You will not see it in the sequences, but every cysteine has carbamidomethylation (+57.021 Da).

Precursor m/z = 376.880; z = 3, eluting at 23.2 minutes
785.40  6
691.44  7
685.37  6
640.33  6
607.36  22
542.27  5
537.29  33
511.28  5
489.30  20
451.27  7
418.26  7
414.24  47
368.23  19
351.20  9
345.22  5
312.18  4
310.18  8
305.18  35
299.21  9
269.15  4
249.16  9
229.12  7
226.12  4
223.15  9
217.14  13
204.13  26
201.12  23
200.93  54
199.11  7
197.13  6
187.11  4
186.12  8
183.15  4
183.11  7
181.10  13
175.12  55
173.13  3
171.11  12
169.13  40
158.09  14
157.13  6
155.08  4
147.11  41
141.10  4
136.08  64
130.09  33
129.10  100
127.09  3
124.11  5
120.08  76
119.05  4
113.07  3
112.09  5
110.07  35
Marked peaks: 147.11 y1+ +K | 204.13 y2+ +G | 305.18 y3+ +T | 418.26 y4+ +L | 489.30 y5+ +A | 186.12 b2+ +KG | 299.21 b3+ +L | 414.24 b4+ +D | 511.28 b5+ +P | 640.33 b6+ +E | 129.10 y1-H2O+ | 130.09 y1-NH3+ | 187.11 y2-NH3+ | 201.12 y4-NH3++ | 141.10 b3-H2O++ | 199.11 b4-NH3++
Possible sequences:
1) KGLDPEALTGK [0.99]
Mods: none | Calculated mass: 1127.6186 Da | Explained intensity: 39% | Backbone bonds with an ion: 9 of 10 | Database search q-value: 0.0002 | Precursor neutral mass: 1127.618 Da | Residues whose order the peaks leave open: K1-G2

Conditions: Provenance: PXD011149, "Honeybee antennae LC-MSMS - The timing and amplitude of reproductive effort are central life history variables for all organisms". Sample organism: Apis mellifera. Proteolysis: trypsin. Data acquired on Q Exactive.